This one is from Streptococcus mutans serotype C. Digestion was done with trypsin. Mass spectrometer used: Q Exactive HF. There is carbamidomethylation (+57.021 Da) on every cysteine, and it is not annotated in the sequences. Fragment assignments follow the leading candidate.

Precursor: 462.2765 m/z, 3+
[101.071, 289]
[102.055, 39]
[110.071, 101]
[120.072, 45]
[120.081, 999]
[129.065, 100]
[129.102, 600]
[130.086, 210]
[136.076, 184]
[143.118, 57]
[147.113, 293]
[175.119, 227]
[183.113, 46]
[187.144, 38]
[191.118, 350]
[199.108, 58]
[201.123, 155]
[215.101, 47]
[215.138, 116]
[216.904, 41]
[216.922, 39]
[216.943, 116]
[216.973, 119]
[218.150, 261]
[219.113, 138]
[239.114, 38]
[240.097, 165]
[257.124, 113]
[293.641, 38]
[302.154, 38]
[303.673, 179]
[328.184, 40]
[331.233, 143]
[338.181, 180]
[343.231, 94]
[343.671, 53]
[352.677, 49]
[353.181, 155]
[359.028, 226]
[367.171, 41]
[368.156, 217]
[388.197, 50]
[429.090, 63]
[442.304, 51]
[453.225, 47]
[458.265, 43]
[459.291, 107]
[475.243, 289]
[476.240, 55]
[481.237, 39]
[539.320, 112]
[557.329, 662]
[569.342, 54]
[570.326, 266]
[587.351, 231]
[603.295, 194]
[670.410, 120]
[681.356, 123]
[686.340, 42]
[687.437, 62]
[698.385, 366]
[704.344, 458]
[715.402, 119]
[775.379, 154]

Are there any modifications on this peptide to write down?
No, there is none to report.

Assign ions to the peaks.
* 147.113 = y1 +K
* 218.150 = y2 +A
* 331.233 = y3 +L
* 459.291 = y4 +Q
* 587.351 = y5 +Q
* 715.402 = y6 +Q
* 343.231 = b3 +KTL
* 442.304 = b4 +V
* 557.329 = b5 +D
* 670.410 = b6 +L
* 129.102 = y1-H2O
* 130.086 = y1-NH3
* 201.123 = y2-NH3
* 570.326 = y5-NH3
* 698.385 = y6-NH3
* 569.342 = y10-H2O++
* 539.320 = b5-H2O
* 328.184 = int(LVD)
* 101.071 = Q immonium

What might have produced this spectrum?
1) KTLVDLQQQLAK, confident, 99%

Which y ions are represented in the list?
y1, y2, y3, y4, y5 and y6.